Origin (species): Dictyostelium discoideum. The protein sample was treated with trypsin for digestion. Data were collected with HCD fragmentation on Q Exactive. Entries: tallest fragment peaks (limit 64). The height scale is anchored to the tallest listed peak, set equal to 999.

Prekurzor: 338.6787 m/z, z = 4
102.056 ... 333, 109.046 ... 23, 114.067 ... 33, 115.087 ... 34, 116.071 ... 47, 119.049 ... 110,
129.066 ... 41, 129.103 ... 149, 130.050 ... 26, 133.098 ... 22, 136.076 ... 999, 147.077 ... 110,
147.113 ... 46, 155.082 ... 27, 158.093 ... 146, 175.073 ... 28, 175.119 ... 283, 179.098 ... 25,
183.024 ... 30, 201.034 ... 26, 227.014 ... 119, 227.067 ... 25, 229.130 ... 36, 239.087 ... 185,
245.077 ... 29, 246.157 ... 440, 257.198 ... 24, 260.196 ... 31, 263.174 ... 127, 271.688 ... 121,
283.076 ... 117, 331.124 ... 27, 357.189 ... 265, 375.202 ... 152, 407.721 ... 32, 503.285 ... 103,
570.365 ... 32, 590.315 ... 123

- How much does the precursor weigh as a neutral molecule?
  Subtract 1.00728 from the m/z and multiply the result by 4: 1350.686 Da.

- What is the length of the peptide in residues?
  It contains 11 residues.

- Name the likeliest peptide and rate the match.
  KKAEIEDYEAR - 0.99

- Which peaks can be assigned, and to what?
  136.08 [Imm-Y]; 246.16 [y2]; 102.06 [Imm-E]; 175.12 [y1]; 357.19 [y3-H2O]; 375.20 [y3]; 129.10 [b2 2+]; 158.09 [y1-NH3]; 229.13 [y2-NH3]; 570.37 [b5]; 407.72 [b7 2+]; 245.08 [internal ED]; 227.07 [internal ED-H2O]; 179.10 [y3-H2O 2+]; 257.20 [b2]

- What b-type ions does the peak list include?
  b2, b5 and b7.

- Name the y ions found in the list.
  y1, y2 and y3.

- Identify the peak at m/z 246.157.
  The ion observed at m/z 246.157 is y2. It represents the last 2 residues (AR), charge 1+.

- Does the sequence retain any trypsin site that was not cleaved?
  Cleavage was missed after K1 and K2, for a total of 2.